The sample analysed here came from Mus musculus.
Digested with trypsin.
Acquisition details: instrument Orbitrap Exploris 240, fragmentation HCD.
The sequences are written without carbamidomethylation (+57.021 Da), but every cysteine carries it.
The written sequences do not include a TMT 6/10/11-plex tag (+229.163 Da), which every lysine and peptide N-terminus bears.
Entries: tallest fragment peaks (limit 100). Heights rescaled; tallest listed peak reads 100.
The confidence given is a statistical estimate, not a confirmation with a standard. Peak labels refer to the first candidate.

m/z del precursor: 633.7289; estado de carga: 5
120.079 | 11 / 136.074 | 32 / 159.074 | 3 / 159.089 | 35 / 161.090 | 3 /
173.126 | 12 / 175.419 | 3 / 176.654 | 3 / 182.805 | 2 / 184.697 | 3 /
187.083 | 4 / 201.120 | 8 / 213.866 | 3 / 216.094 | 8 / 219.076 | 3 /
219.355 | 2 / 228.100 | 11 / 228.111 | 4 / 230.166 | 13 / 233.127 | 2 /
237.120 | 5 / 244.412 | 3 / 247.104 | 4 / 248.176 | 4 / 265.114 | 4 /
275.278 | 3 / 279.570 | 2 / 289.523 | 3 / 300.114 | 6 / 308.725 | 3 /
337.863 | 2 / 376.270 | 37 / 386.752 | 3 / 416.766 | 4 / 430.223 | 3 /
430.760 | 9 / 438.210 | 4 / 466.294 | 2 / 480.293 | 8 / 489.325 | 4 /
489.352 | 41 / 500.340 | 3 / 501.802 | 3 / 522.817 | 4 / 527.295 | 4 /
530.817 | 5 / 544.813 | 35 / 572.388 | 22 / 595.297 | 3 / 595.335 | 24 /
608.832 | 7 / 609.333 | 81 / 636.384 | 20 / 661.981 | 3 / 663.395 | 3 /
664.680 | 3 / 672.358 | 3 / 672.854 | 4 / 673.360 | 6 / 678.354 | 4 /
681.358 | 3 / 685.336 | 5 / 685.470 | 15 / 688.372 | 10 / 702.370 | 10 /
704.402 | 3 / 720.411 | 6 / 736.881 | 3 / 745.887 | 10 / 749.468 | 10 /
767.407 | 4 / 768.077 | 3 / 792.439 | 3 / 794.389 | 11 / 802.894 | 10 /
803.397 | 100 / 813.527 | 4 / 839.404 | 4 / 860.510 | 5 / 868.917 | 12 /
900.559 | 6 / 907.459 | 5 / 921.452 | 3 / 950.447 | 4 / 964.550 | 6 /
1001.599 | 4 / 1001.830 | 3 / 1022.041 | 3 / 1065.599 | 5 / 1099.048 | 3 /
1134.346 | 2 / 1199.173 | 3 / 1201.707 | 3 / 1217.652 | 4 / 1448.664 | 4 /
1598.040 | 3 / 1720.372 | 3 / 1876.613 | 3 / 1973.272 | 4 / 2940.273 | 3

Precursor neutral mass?
It is 3163.608 Da, since (m/z − 1.00728) × 5 gives that value.

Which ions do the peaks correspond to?
| m/z | ion |
|---|---|
| 376.270 | y1 +K |
| 489.352 | y2 +L |
| 636.384 | y3 +M(ox) |
| 749.468 | y4 +L |
| 964.550 | y6 +SQ |
| 1065.599 | y7 +T |
| 860.510 | b4 |
| 430.760 | b4++ |
| 480.293 | b5++ +V |
| 544.813 | b6++ +E |
| 1217.652 | b7 +E |
| 609.333 | b7++ |
| 702.370 | b8++ +W |
| 745.887 | b9++ +S |
| 803.397 | b10++ +D |
| 868.917 | b11++ +M |
| 950.447 | b12++ +Y |
| 572.388 | y3-CH4SO |
| 685.470 | y4-CH4SO |
| 813.527 | y5-CH4SO |
| 900.559 | y6-CH4SO |
| 1001.599 | y7-CH4SO |
| 736.881 | b9-H2O++ |
| 794.389 | b10-H2O++ |
| 173.126 | int TV-CO |
| 201.120 | int TV |
| 216.094 | int SQ |
| 237.120 | int YT-CO |
| 247.104 | int YT-H2O |
| 265.114 | int YT |
| 430.223 | int TSQL |
| 136.074 | imm(Y) |
| 159.089 | imm(W) |
| 230.166 | cleaved tag |

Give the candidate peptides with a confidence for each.
GKSEVEEWSDMYTVTSQLM(ox)LK (99%)

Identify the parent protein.
Cell adhesion molecule 1 (Cadm1, Q8R5M8), residues 191 to 211.